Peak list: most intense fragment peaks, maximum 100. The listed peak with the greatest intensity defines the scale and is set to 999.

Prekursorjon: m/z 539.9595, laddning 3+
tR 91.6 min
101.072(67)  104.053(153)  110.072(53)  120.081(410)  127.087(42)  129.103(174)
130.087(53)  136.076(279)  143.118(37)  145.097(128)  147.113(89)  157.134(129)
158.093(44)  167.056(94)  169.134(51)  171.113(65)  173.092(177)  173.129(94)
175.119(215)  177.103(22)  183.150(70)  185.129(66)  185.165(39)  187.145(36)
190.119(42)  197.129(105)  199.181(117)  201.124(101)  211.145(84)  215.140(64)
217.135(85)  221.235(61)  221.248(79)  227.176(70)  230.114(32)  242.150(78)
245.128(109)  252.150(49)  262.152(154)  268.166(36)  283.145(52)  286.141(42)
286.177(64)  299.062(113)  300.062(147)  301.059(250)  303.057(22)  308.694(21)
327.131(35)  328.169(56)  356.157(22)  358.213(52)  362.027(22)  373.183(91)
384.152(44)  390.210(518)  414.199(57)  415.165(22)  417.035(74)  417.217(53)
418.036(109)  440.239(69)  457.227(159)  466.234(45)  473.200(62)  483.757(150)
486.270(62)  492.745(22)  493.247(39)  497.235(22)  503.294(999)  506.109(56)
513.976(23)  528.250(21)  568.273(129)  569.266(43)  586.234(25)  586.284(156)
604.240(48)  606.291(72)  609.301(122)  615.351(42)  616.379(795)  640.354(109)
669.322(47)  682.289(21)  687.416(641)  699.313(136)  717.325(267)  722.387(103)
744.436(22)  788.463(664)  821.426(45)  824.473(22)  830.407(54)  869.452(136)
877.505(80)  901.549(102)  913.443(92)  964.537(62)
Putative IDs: {"LGDQTAMITAILQSR": "99%"}
Modified residues: none
Molecular formula: C68H120N20O23S
Monoisotopic mass: 1616.8556 Da
Share of listed intensity explained: 60%
Protein match: Protein FAN (NSMAF, Q92636)
Order not shown by the fragments: L1-G2, T5-A6
Assignments: 101.07: imm. Q, 104.05: imm. M, 143.12: a2+, 145.10: TA-CO internal, 157.13: AI-CO internal, 158.09: y1-NH3+, 171.11: b2+, 173.09: TA internal, 175.12: y1+, 185.13: AI internal, 187.15: IT-CO internal, 197.13: IT-H2O internal, 199.18: IL-CO internal, 215.14: IT internal, 227.18: IL internal, 230.11: QT internal, 242.15: LQ internal, 245.13: y2-NH3+, 252.15: y4++, 262.15: y2+, 268.17: ITA-H2O internal, 286.14: b3+, 286.18: ITA internal, 308.69: y5++, 373.18: y3-NH3+, 390.21: y3+, 414.20: b4+, 417.22: TAMI internal, 486.27: y4-NH3+, 497.24: b5-H2O+, 503.29: y4+, 568.27: b6-H2O+, 586.28: b6+, 616.38: y5+, 687.42: y6+, 699.31: b7-H2O+, 717.33: b7+, 788.46: y7+, 830.41: b8+, 901.55: y8+, 913.44: b9-H2O+
Apparently also in the isolation window: LPFLSAFER/2 at m/z 540.30, with 211.15: b2+, 358.21: b3+, 609.30: y5+, 722.39: y6+, 869.45: y7+

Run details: The sample analysed here came from Homo sapiens. Recorded for this sample: material: bladder tissue; method: LC-MS/MS, Q Exactive HF. Peptides were produced with trypsin as the protease. Spectra were acquired by HCD fragmentation.